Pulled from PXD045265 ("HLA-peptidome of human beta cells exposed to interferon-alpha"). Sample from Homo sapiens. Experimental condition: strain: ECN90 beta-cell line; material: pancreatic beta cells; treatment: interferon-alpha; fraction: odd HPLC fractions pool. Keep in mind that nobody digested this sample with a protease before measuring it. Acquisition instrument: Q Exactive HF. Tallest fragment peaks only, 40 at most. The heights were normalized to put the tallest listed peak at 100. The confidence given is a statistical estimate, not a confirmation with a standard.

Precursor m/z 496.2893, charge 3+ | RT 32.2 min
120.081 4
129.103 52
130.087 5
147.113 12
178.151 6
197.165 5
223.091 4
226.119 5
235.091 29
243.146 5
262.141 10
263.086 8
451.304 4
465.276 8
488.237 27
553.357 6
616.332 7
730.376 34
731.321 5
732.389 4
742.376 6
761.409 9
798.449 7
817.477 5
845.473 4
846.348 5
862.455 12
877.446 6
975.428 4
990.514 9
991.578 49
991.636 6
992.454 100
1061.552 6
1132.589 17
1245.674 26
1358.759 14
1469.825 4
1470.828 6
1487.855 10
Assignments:
| m/z | ion |
|---|---|
| 129.103 | y1-18 |
| 130.087 | y1-17 |
| 147.113 | y1 |
| 243.146 | y2-18 |
| 761.409 | y6 |
| 862.455 | y7 |
| 990.514 | y8 |
| 1061.552 | y9 |
| 1132.589 | y10 |
| 1245.674 | y11 |
| 1358.759 | y12 |
Possible identities:
  KLIAAQTGTRWNK (0.99)
PTMs: none | Molecular formula: C66H111N21O18 | Theoretical neutral mass: 1485.8416 Da | Matched intensity: 31% | Backbone bonds with an ion: 8 of 12 | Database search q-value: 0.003 | Organism: Homo sapiens | Neutral mass: 1485.846 Da